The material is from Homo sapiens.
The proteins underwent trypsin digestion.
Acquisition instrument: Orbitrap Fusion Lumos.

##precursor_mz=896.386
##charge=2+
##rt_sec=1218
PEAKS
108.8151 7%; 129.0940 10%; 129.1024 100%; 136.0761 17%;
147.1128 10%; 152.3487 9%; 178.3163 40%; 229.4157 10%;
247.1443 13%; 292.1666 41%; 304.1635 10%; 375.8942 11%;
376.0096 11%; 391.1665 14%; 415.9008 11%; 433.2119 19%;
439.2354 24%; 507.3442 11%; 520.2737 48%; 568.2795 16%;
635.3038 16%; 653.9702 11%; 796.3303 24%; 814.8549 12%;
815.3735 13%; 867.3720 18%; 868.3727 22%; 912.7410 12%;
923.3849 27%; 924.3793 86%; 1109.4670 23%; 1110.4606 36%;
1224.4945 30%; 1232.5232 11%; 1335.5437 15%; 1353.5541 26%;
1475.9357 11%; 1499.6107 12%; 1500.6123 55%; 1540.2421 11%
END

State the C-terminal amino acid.
K, lysine.

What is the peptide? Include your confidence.
YKFEN[Deamidated]WGAC[Carbamidomethyl]DGGTGTK
Match confidence: 90%

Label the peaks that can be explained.
129.1024 is y1-H2O+, 1500.6123 is y14+, 520.2737 is y6+, 292.1666 is b2+, 1224.4945 is y12+, 923.3849 is y10+, 1353.5541 is y13+, 439.2354 is b3+, 1109.4670 is y11+, 136.0761 is immonium Y, 568.2795 is b4+, 635.3038 is y7+, 1335.5437 is y13-H2O+, 814.8549 is y15++, 147.1128 is y1+

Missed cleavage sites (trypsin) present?
The count is 1, after K2.

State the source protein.
Midkine (MDK, P21741), residues 86 to 101.

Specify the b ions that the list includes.
b2, b3 and b4.